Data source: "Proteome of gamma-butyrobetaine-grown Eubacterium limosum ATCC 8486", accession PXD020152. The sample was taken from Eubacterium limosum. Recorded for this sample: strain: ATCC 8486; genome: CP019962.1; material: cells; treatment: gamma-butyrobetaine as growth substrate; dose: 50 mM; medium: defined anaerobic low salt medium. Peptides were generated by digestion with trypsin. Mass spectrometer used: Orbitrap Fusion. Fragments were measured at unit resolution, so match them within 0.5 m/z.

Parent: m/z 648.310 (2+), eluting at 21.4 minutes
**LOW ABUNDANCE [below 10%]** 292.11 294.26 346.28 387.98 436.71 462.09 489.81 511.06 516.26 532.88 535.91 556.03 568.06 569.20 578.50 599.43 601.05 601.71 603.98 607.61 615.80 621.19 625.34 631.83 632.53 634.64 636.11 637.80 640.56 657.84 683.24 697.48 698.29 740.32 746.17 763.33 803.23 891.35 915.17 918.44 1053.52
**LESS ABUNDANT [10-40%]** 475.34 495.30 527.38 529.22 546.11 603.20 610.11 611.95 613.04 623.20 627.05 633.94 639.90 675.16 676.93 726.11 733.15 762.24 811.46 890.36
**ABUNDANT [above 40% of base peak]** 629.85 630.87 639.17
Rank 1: EIYQSEAEAQK, probability 0.99
Calculated monoisotopic mass: 1294.6041 Da
Cleavages seen: 7 of 10
Fragment ions:
  346.28 y3
  387.98 b3-H2O
  475.34 y4
  516.26 b4-H2O
  527.38 y9^2
  529.22 y5-NH3
  546.11 y5
  603.20 b5-H2O
  621.19 b5
  639.17 precursor-H2O^2
  675.16 y6
  733.15 b6-NH3
  762.24 y7
  763.33 y7+i
  803.23 b7-H2O
  890.36 y8
  891.35 y8+i
  1053.52 y9